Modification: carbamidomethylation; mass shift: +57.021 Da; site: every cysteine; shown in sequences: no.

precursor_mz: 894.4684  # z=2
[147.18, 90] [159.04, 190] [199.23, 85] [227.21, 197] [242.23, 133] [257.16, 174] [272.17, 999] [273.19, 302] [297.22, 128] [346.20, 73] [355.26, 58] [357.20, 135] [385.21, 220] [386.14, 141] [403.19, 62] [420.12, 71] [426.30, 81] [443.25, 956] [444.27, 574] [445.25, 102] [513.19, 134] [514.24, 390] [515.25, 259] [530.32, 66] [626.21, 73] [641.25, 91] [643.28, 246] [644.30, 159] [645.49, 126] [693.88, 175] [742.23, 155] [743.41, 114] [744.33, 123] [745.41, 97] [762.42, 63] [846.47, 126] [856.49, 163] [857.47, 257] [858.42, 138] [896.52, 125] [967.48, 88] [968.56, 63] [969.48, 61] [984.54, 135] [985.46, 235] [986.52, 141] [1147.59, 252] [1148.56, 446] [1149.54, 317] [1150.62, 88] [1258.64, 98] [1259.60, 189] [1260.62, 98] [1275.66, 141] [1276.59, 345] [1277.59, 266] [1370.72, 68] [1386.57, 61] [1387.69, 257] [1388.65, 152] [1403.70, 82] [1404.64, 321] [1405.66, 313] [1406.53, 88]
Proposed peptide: SALIQQYQNVEAPAQK (0.99)
PTMs: none | Formula: C78H126N22O26 | Calculated monoisotopic mass: 1786.9214 Da | Mass error: +0.5 ppm | Explained intensity: 41% | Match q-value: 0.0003 | Source protein: Apolipoprotein B-100 (apoba, A0A8N7T7N7) | Organism: Danio rerio
Peak annotations: [(147.18, "y1+"), (159.04, "b2+"), (257.16, "y2-H2O+"), (272.17, "b3+"), (346.20, "y3+"), (357.20, "a4+"), (385.21, "b4+"), (426.30, "y4-NH3+"), (443.25, "y4+"), (513.19, "b5+"), (514.24, "y5+"), (626.21, "y6-NH3+"), (641.25, "b6+"), (643.28, "y6+"), (856.49, "y8+"), (967.48, "y9-NH3+"), (968.56, "y9-NH3+ isotope"), (984.54, "y9+"), (1147.59, "y10+"), (1258.64, "y11-NH3+"), (1275.66, "y11+"), (1386.57, "y12-NH3+"), (1403.70, "y12+")]

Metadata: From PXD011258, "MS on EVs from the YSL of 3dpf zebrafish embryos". Source species: Danio rerio. Recorded for this sample: material: extracellular vesicles. For digestion, trypsin was used. The instrument was LTQ Orbitrap, and the fragmentation method was HCD. Fragments were measured at unit resolution, so match them within 0.5 m/z.